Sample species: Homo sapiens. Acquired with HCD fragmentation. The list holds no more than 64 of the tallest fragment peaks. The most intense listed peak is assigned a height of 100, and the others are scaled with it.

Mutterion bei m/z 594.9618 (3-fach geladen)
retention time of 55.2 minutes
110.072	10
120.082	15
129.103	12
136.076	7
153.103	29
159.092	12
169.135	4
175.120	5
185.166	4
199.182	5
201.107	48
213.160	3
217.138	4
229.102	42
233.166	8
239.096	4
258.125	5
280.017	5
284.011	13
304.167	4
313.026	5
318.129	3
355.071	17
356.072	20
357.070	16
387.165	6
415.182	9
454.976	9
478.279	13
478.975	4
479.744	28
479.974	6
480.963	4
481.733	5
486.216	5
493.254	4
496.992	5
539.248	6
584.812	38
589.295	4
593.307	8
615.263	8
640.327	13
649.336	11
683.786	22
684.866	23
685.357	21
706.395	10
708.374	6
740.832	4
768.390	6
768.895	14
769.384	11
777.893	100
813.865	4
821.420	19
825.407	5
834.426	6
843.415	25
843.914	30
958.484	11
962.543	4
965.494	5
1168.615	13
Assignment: PMWAEPIHDLDFVGR [very strong]
Chemical formula: C82H119N21O22S; Mass error: +4.3 ppm; Matched intensity: 64%; Backbone bonds with an ion: 11 of 14; Species: Homo sapiens; Precursor neutral mass: 1781.864 Da; Stretches of unproven order: P6-I7, F12-G14
Identified fragments: [(175.12, "y1"), (478.28, "y4"), (593.31, "y5"), (706.40, "y6"), (821.42, "y7"), (958.48, "y8"), (479.74, "y8++"), (1168.62, "y10"), (584.81, "y10++"), (649.34, "y11++"), (777.89, "y13++"), (843.42, "y14++"), (229.10, "b2"), (415.18, "b3"), (486.22, "b4"), (615.26, "b5"), (825.41, "b7"), (481.73, "b8++"), (539.25, "b9++"), (640.33, "y11-H2O++"), (768.90, "y13-H2O++"), (769.38, "y13-NH3++"), (201.11, "a2"), (258.13, "int(WA)"), (304.17, "int(FVG)"), (318.13, "int(MW)"), (387.17, "int(WAE)"), (110.07, "immonium H"), (120.08, "immonium F"), (159.09, "immonium W"), (843.91, "y14++ iso1")]